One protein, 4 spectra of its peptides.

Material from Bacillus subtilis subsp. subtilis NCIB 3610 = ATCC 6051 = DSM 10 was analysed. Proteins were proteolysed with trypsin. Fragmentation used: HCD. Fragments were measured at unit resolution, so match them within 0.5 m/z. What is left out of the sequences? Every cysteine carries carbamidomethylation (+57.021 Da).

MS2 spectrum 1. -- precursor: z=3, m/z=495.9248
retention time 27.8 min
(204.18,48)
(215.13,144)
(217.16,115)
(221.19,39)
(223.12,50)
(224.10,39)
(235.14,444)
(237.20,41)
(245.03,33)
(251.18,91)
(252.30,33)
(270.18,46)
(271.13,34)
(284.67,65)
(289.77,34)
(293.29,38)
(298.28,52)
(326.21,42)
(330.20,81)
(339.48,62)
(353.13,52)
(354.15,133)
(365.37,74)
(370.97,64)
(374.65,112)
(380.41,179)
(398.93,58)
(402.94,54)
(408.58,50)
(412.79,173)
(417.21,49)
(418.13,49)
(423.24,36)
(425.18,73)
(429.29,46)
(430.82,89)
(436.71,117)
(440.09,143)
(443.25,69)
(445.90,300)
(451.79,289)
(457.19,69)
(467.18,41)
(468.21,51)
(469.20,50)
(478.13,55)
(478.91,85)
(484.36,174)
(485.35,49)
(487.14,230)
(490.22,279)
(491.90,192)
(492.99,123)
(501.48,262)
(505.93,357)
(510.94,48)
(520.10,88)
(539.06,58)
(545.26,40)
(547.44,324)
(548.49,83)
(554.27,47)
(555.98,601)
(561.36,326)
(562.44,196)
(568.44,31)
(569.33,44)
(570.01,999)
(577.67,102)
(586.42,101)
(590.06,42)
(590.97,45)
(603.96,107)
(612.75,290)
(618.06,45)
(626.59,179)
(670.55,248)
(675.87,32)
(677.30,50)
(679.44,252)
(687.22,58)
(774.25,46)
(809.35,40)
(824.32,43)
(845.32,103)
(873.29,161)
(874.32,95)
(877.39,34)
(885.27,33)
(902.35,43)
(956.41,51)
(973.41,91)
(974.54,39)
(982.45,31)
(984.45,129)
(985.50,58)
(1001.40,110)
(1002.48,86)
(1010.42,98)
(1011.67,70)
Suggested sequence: KWNRPGYVHLTD
Certainty: 99%
Interpreted peaks:
  235.14 y2
  586.42 y10²⁺
  679.44 y11²⁺
  429.29 b3
  215.13 b3²⁺
  902.35 b7
  1001.40 b8
  501.48 b8²⁺
  570.01 b9²⁺
  380.41 b9³⁺
  626.59 b10²⁺
  217.16 y2-H2O
  330.20 y3-H2O
  490.22 precursor-H2O³⁺
  1002.48 b8 isotope

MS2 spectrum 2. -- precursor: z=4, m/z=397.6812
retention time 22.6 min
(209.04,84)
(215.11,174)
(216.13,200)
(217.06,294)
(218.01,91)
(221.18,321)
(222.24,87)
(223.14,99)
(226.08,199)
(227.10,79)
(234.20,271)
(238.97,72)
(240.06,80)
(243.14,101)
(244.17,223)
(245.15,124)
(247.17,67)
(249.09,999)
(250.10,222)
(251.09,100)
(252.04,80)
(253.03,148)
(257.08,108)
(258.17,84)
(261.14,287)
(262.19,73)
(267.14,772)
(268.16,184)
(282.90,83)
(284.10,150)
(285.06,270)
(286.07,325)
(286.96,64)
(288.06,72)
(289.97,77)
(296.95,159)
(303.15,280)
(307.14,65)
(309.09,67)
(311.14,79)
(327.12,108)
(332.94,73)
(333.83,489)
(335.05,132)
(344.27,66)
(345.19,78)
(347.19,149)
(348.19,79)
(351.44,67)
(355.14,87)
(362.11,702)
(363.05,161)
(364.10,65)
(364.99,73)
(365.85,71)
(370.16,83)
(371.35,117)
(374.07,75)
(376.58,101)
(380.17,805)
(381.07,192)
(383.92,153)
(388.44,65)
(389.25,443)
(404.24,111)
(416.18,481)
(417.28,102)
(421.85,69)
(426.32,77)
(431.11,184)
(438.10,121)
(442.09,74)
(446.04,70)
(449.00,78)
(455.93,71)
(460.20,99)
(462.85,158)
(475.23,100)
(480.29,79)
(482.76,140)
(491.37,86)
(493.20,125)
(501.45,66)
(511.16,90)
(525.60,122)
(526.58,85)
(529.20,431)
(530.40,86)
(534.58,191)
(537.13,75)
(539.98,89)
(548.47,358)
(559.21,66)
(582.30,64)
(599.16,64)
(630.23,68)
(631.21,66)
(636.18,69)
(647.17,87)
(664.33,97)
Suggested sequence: MLEHFHEGNMTNK
Certainty: 99%
Interpreted peaks:
  261.14 y2
  362.11 y3
  493.20 y4
  374.07 b3
  511.16 b4
  462.85 b7²⁺
  491.37 b8²⁺
  548.47 b9²⁺
  664.33 y6 or b11²⁺
  363.05 y3 isotope

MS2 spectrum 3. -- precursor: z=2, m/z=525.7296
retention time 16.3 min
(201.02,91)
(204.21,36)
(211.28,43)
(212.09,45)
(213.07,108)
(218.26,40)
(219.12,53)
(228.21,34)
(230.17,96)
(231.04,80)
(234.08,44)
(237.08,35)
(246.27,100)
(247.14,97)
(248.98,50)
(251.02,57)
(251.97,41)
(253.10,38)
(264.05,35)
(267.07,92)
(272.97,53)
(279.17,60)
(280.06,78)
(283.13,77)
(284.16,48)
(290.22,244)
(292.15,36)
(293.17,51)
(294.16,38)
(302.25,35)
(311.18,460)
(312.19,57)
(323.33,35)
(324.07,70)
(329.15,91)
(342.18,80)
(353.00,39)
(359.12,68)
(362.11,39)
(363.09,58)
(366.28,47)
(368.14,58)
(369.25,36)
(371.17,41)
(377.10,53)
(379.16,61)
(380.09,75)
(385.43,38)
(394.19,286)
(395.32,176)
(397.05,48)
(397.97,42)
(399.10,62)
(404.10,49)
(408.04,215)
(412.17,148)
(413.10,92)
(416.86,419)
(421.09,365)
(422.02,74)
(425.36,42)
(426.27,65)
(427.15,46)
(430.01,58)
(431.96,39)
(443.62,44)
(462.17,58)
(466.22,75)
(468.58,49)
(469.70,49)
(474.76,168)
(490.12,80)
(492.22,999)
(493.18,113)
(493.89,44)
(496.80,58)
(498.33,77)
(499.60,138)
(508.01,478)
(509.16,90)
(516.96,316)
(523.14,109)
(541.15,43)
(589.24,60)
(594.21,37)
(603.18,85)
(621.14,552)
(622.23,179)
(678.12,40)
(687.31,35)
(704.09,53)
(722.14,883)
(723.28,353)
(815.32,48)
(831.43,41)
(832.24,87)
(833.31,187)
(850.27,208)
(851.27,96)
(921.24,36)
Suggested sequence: EAQTEAMDR
Certainty: 99%
Interpreted peaks:
  290.22 y2
  421.09 y3
  492.22 y4
  621.14 y5
  722.14 y6
  850.27 y7
  921.24 y8
  201.02 b2
  329.15 b3
  430.01 b4
  404.10 y3-NH3
  603.18 y5-H2O
  832.24 y7-H2O
  833.31 y7-NH3
  412.17 b4-H2O
  541.15 b5-H2O
  311.18 y5²⁺ or b3-H2O
  516.96 precursor-H2O²⁺
  422.02 y3 isotope
  493.18 y4 isotope
  622.23 y5 isotope
  723.28 y6 isotope
  851.27 y7 isotope

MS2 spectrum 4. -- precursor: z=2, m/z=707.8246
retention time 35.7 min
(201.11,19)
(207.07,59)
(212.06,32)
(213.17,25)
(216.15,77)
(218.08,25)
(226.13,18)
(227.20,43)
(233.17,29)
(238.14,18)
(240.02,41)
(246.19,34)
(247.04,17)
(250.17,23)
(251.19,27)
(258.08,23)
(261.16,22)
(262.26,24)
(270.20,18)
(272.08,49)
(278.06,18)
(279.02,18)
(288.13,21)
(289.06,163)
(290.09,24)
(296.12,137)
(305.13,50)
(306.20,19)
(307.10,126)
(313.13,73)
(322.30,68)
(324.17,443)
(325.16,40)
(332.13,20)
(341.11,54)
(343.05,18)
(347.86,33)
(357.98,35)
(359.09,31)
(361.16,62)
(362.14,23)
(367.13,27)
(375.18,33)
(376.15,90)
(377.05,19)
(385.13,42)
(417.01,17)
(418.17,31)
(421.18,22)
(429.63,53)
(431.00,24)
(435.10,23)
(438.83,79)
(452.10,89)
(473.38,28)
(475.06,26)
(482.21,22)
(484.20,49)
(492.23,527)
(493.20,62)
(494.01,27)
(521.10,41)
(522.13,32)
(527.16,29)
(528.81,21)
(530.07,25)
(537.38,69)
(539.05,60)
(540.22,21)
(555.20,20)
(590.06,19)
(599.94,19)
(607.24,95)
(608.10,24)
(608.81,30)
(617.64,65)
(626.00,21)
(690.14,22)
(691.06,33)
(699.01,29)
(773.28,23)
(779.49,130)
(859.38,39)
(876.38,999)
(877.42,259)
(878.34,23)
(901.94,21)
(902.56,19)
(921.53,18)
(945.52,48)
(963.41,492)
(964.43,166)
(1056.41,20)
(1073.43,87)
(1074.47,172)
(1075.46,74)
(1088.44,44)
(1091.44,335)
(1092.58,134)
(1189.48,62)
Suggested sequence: YCQSPATDGLFR
Certainty: 99%
Interpreted peaks:
  492.23 y4
  607.24 y5
  779.49 y7
  876.38 y8
  963.41 y9
  1091.44 y10
  324.17 b2
  452.10 b3
  539.05 b4
  305.13 y2-NH3
  418.17 y3-NH3
  859.38 y8-NH3
  945.52 y9-H2O
  1073.43 y10-H2O
  1074.47 y10-NH3
  435.10 b3-NH3
  521.10 b4-H2O
  296.12 a2
  493.20 y4 isotope
  540.22 b4 isotope
  877.42 y8 isotope
  964.43 y9 isotope
  1092.58 y10 isotope

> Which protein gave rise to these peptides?
Putative formate dehydrogenase YrhE (yrhE, Q795Y4).

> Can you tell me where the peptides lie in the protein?
EAQTEAMDR (84-92), YCQSPATDGLFR (395-406), MLEHFHEGNMTNK (833-845), KWNRPGYVHLTD (969-980).

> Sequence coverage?
5% coverage, from 46 of 980 residues.